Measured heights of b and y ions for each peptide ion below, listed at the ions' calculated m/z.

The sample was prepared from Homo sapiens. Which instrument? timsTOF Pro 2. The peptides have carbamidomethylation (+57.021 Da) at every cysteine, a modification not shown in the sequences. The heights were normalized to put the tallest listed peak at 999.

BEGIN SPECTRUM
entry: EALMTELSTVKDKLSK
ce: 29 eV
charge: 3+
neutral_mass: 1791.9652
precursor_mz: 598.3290
mass/charge rel_int     assignment
475.324     444         y4
503.301     363         y9(2+)
559.843     232         y10(2+)
590.351     363         y5
624.364     101         y11(2+)
674.888     979         y12(2+)
718.446     101         y6
740.408     414         y13(2+)
796.950     999         y14(2+)
817.514     262         y7
1005.594    262         y9
END SPECTRUM

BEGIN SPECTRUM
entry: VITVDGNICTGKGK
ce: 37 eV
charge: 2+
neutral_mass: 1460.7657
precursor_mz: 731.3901
mass/charge rel_int     assignment
314.207     861         b3
413.276     396         b4
812.451     431         b8
934.477     379         y9
1049.504    172         y10
1148.573    190         y11
1249.620    999         y12
END SPECTRUM

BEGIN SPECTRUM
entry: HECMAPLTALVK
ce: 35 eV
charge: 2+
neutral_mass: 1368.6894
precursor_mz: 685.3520
mass/charge rel_int     assignment
267.109     172         b2
427.139     406         b3
531.350     937         y5
558.180     968         b4
629.217     718         b5
741.487     796         y7
812.524     562         y8
1011.439    390         b9
1124.523    187         b10
1232.638    999         y11
END SPECTRUM